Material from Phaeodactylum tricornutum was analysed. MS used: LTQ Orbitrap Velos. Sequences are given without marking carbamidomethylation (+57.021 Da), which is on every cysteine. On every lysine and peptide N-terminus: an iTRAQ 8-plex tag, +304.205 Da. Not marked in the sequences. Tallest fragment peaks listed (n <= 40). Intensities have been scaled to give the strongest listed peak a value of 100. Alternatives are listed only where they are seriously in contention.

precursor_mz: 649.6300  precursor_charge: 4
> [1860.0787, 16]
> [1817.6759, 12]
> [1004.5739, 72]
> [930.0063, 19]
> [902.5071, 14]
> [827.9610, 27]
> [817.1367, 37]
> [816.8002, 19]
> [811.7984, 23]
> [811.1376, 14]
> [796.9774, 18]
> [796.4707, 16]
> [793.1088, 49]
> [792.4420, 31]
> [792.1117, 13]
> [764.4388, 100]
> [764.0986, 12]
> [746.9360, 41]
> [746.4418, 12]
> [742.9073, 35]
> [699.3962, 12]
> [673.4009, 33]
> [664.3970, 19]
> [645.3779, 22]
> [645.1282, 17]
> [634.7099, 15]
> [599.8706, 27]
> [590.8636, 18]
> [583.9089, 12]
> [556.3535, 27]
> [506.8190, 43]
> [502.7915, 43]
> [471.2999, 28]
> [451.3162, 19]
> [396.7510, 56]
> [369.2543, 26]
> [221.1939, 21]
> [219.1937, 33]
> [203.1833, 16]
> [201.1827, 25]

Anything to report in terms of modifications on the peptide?
None to report.

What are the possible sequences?
KGFAVSFFVPDKNAR
Chance of being right: 0.99
Other possibilities: n/a

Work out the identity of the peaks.
b1(2+) 369.25; y4(2+) 396.75; b3(2+) 471.30; y6(2+) 502.79; b4(2+) 506.82; b5(2+) 556.35; b6-H2O(2+) 590.86; b6(2+) 599.87; parent-H2O(4+) 645.13; parent-NH3(4+) 645.38; b7-H2O(2+) 664.40; b7(2+) 673.40; y9(2+) 699.40; y10(2+) 742.91; b8(2+) 746.94; y11(2+) 792.44; b9(2+) 796.47; b9(2+) 13C 796.98; y12(2+) 827.96; b11(2+) 902.51; y14(2+) 930.01; y6 1004.57

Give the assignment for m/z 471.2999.
The ion at m/z 471.2999 is b3(2+), corresponding to the first 3 residues (KGF), charge 2+.

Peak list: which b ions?
b1, b3, b4, b5, b6, b7, b8, b9 and b11.

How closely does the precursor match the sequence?
Calc. m/z 649.6348, error -7.4 ppm.

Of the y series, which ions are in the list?
y4, y6, y9, y10, y11, y12 and y14.